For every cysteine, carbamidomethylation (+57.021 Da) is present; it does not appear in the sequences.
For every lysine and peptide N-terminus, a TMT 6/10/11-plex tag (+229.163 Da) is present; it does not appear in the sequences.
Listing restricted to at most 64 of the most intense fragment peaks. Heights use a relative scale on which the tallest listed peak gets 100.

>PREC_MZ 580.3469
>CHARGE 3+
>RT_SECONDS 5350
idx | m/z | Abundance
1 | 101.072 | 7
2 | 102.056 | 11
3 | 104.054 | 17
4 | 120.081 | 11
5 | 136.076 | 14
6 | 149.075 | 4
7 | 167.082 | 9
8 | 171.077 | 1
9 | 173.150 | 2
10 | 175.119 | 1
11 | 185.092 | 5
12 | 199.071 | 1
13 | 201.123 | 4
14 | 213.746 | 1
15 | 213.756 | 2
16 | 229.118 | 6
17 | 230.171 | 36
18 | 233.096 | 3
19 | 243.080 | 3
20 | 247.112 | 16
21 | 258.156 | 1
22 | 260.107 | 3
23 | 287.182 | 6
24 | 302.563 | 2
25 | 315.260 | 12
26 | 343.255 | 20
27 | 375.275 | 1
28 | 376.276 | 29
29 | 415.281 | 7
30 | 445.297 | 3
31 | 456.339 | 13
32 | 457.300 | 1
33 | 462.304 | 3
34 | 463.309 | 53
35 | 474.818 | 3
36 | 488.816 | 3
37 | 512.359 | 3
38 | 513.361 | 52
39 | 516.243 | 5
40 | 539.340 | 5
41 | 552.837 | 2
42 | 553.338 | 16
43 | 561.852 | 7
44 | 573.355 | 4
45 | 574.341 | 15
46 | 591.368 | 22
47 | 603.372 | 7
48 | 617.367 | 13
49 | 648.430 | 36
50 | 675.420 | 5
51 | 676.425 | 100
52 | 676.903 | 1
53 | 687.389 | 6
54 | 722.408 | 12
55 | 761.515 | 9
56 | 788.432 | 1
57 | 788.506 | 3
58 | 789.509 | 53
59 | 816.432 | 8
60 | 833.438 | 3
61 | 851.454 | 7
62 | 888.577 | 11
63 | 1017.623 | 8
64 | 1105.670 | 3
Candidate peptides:
1. ILGYIVEMQSK, probability 0.99
PTMs: only the fixed ones
Chemical formula: C74[13C]8H137N15[15N]2O21S
Precursor error: +4.8 ppm
Matched intensity: 77%
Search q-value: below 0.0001
Taxon: Mus musculus
Measured neutral mass: 1738.019 Da
Residues the ladder does not order: none
What each peak is: 101.07 -> Imm-Q; 102.06 -> Imm-E; 104.05 -> Imm-M; 136.08 -> Imm-Y; 201.12 -> internal-VE-CO; 229.12 -> internal-VE; 230.17 -> intact tag; 260.11 -> internal-MQ; 287.18 -> y3-H2O^2; 315.26 -> a1; 343.26 -> b1; 376.28 -> y1; 445.30 -> y2-H2O; 456.34 -> b2; 463.31 -> y2; 513.36 -> b3; 573.36 -> y3-H2O; 574.34 -> prec-H2O^3; 591.37 -> y3; 648.43 -> a4; 676.43 -> b4; 722.41 -> y4; 761.52 -> a5; 789.51 -> b5; 833.44 -> y5-H2O; 851.45 -> y5; 888.58 -> b6; 1017.62 -> b7

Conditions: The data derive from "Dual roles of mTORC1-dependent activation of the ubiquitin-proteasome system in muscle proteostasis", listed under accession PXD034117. The biological source of the sample is Mus musculus. Experimental condition: material: skeletal muscle. Enzyme: trypsin. Spectra were acquired on Q Exactive HF.